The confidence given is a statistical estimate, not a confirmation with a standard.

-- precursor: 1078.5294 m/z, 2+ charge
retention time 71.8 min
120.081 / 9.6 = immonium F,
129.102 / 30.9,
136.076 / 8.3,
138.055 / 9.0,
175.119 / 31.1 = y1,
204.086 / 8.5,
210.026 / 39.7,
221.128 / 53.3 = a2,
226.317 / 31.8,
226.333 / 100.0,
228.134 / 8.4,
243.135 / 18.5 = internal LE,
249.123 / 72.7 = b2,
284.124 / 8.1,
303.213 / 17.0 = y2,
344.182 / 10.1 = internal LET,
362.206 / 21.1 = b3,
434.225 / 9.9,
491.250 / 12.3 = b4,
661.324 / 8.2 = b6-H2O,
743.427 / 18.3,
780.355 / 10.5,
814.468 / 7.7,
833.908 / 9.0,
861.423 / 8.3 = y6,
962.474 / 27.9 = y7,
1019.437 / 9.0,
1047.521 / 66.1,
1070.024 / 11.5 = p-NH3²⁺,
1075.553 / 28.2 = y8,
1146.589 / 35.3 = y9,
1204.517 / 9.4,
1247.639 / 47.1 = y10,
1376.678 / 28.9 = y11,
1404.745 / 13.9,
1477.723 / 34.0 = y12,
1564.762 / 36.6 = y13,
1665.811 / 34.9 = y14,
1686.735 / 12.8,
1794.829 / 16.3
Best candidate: TFLETSTETALTNEWEKR - 99%
Chemical formula: C94H146N24O34; Mass error: +0.4 ppm; Intensity explained: 56%; Precursor neutral mass: 2155.044 Da; Residues whose order the peaks leave open: T1-F2, N13-E16

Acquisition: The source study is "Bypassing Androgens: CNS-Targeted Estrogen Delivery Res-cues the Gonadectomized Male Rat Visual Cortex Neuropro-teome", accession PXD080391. The origin of the sample is Rattus norvegicus. Sample conditions: strain: Brown Norway; material: visual cortex. Peptides were produced with trypsin as the protease. Recorded on Orbitrap Exploris 480.